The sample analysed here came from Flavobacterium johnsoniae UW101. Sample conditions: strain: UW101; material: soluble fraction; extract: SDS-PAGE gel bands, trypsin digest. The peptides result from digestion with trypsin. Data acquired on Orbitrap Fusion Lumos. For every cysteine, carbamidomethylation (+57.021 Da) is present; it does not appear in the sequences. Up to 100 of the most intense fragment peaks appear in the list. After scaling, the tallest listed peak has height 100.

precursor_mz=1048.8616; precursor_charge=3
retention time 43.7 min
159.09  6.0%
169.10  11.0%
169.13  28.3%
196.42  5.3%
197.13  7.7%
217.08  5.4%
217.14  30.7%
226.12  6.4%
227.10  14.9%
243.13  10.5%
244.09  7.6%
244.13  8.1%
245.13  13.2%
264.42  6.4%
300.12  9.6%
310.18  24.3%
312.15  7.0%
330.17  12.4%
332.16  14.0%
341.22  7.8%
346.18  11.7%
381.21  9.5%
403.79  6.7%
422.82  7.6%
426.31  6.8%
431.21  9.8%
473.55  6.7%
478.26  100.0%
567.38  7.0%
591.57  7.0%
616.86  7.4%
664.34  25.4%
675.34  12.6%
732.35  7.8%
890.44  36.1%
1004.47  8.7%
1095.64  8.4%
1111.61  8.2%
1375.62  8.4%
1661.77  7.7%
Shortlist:
  IMTSELLGLGLLDKADVQNENPEWPAYK	fairly high, 90%
Calculated monoisotopic mass: 3143.5849 Da
Precursor error: -7.0 ppm
Bonds covered: 10 of 27
Protein match: Xaa-Pro aminopeptidase (Fjoh_0688, A5FM47)
Taxon: Flavobacterium johnsoniae
Neutral mass: 3143.563 Da
Peak identities: 310.18 = y(2), 381.21 = y(3), 478.26 = y(4), 664.34 = y(5), 890.44 = y(7), 1004.47 = y(8), 1375.62 = y(11), 245.13 = b(2), 346.18 = b(3), 675.34 = b(6), 217.14 = a(2), 169.10 = internal PA, 217.08 = internal SE, 227.10 = internal PE, 243.13 = internal EL, 244.09 = internal NE, 244.13 = internal DK, 312.15 = internal SEL-H2O, 330.17 = internal SEL, 332.16 = internal PAY, 341.22 = internal LGLG, 431.21 = internal TSEL, 159.09 = Imm-W